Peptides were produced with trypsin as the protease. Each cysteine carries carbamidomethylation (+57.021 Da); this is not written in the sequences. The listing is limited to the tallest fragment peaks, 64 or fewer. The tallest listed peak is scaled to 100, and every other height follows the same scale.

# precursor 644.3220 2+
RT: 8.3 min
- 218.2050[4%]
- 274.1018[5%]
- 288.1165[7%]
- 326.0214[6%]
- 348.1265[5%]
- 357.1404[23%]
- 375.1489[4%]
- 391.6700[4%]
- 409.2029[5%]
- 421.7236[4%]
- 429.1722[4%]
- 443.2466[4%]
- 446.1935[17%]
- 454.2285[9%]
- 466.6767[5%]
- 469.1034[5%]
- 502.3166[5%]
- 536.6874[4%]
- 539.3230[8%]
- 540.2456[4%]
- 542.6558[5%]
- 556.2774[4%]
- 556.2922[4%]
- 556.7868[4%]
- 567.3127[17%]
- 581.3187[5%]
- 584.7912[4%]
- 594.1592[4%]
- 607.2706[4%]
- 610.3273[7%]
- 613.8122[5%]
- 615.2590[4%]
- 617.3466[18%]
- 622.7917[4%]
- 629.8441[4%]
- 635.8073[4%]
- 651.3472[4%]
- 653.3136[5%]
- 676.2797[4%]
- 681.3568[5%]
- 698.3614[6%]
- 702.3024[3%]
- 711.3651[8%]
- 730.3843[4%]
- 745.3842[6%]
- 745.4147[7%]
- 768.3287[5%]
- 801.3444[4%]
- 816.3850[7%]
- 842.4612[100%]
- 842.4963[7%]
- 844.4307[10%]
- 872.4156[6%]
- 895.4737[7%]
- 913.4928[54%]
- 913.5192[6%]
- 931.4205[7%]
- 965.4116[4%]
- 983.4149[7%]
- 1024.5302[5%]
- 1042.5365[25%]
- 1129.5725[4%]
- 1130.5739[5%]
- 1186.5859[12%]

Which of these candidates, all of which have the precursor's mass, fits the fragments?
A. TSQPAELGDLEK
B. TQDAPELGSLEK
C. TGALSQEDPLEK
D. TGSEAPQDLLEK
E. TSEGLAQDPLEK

D = TGSEAPQDLLEK. The b and y ions that match come to 1 for A, 1 for B, 2 for C, 10 for D and 3 for E.

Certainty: confident
Peak labels: {"274.10": "internal GSE", "288.12": "internal SEA", "357.14": "b4-H2O", "375.15": "b4", "446.19": "b5", "454.23": "internal PQDL", "502.32": "y4", "556.29": "y10-H2O++", "556.79": "y10-NH3++", "567.31": "internal PQDLL", "584.79": "y11-H2O++", "617.35": "y5", "635.81": "precursor-NH3++", "745.41": "y6", "768.33": "b8-H2O", "842.46": "y7", "895.47": "y8-H2O", "913.49": "y8", "1024.53": "y9-H2O", "1042.54": "y9", "1129.57": "y10", "1130.57": "y10 isotope", "1186.59": "y11"}